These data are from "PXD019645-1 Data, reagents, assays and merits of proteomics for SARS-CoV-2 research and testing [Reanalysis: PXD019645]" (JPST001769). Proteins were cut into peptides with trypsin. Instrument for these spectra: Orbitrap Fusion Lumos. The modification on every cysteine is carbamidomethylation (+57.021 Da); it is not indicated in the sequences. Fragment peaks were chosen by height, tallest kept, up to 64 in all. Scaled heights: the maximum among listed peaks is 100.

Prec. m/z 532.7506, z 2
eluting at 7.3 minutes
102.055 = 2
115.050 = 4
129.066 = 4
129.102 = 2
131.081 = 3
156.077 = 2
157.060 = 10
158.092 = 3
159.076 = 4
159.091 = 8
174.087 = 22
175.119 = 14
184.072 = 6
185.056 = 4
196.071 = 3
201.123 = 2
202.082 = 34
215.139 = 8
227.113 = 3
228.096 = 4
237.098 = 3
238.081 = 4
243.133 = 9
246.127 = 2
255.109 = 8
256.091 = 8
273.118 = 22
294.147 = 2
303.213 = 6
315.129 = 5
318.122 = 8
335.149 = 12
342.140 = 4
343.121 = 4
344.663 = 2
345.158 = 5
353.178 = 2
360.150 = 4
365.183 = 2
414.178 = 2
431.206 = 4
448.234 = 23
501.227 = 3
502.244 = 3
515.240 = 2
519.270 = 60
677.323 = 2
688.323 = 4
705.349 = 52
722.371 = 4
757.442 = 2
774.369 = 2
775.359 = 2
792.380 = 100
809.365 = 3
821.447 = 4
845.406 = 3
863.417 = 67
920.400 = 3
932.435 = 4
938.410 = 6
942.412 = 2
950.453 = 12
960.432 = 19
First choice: NSASWALCR [0.99]
Modifications: only the fixed ones
Formula: C44H69N15O14S
Calculated mass: 1063.4869 Da
Explained intensity: 80%
Bonds covered: 8 of 8
Measured neutral mass: 1063.487 Da
Order taken from the database: none
Peak annotations:
792.38 → y6
863.42 → y7
519.27 → y4
705.35 → y5
202.08 → b2
448.23 → y3
174.09 → a2
273.12 → b3
175.12 → y1
335.15 → y2
950.45 → y8
318.12 → y2-17
256.09 → b3-17
159.09 → Imm-W
255.11 → b3-18
184.07 → b2-18
345.16 → internal-ASW
342.14 → b4-18
185.06 → b2-17
932.44 → y8-18
159.08 → internal-SA
343.12 → b4-17
688.32 → y5-17
360.15 → b4
431.21 → y3-17
845.41 → y7-18
158.09 → y1-17
131.08 → internal-SA-28
502.24 → y4-17
344.66 → y5-17^2
774.37 → y6-18
353.18 → y5^2
775.36 → y6-17